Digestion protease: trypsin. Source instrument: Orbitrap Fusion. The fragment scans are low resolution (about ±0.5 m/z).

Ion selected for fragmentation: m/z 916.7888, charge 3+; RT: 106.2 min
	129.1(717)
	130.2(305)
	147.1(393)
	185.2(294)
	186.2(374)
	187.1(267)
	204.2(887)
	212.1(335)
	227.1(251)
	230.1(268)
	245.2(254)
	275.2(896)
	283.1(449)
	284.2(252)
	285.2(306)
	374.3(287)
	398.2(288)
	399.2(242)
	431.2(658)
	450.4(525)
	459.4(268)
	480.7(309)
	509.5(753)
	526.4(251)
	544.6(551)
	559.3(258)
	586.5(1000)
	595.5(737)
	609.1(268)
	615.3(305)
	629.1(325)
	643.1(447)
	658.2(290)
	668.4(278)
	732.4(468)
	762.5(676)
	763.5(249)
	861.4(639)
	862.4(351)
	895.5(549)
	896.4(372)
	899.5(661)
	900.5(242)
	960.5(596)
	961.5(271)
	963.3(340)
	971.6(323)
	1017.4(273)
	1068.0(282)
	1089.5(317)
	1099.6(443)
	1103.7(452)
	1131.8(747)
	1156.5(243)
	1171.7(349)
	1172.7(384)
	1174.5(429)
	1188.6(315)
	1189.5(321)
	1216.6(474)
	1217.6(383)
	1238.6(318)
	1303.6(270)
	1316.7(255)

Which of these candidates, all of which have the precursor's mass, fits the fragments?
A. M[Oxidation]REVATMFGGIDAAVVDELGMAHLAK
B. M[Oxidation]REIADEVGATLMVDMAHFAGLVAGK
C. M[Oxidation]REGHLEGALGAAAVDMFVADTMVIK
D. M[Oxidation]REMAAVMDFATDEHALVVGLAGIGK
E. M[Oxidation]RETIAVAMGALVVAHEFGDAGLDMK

B, namely M[Oxidation]REIADEVGATLMVDMAHFAGLVAGK. b and y ions that find a matching peak: 1 for A, 24 for B, 4 for C, 8 for D and 2 for E.

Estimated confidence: 0.99
Peaks accounted for: 129.1 = y1-18, 147.1 = y1, 186.2 = y2-18, 204.2 = y2, 275.2 = y3, 374.3 = y4, 431.2 = b7^2+, 450.4 = y9^2+, 480.7 = b8^2+, 509.5 = b9^2+, 526.4 = y6-18, 595.5 = b11^2+, 609.1 = y12^2+, 615.3 = y7, 658.2 = y13^2+, 732.4 = b6, 762.5 = y8, 763.5 = y8 isotope, 861.4 = b7, 862.4 = b7 isotope, 899.5 = y9, 900.5 = y9 isotope, 960.5 = b8, 961.5 = b8 isotope, 1017.4 = b9, 1068.0 = b19^2+, 1131.8 = b21^2+, 1188.6 = b22^2+, 1189.5 = b11, 1216.6 = y12, 1217.6 = y12 isotope